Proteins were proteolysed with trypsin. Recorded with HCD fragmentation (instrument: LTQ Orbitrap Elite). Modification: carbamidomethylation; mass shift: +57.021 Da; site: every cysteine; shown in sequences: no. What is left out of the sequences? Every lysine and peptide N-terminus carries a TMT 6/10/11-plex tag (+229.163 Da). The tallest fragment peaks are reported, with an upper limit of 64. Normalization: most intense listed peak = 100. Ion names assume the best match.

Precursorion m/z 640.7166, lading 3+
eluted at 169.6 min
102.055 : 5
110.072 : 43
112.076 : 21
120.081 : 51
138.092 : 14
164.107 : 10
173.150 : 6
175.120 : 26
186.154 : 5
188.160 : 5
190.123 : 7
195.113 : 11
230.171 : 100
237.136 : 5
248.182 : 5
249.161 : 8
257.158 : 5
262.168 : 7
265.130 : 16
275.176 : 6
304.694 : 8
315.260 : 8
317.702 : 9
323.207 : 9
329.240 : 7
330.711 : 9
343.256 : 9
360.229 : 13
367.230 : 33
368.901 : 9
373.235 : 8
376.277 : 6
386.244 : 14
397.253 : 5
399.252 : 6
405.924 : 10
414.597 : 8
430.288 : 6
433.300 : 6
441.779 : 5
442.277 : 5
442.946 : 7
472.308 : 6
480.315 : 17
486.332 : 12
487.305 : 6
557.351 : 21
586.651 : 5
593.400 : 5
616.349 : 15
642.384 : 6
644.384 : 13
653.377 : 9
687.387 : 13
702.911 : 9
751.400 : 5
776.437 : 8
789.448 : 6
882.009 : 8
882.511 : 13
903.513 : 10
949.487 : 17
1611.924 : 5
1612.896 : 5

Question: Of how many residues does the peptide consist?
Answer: The peptide is 13 residues long.

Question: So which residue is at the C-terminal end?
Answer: Arginine (R).

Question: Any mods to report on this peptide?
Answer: No reportable modification.

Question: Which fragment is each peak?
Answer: 102.055 -> imm. E, 120.081 -> imm. F, 175.120 -> y1, 230.171 -> intact tag, 257.158 -> y2-NH3, 315.260 -> a1, 343.256 -> b1, 430.288 -> b2, 486.332 -> y6++, 487.305 -> b3, 616.349 -> b4, 644.384 -> y9-NH3++, 687.387 -> b5, 789.448 -> y12++, 949.487 -> b7

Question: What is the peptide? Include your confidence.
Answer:
* LSGEAFDINKLVR (confident)

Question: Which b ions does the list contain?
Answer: b1, b2, b3, b4, b5 and b7.

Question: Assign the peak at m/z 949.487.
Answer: m/z 949.487 is b7: the first 7 residues (LSGEAFD), charge 1+.

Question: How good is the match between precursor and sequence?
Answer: Calculated m/z 640.7155 implies an error of +1.8 ppm.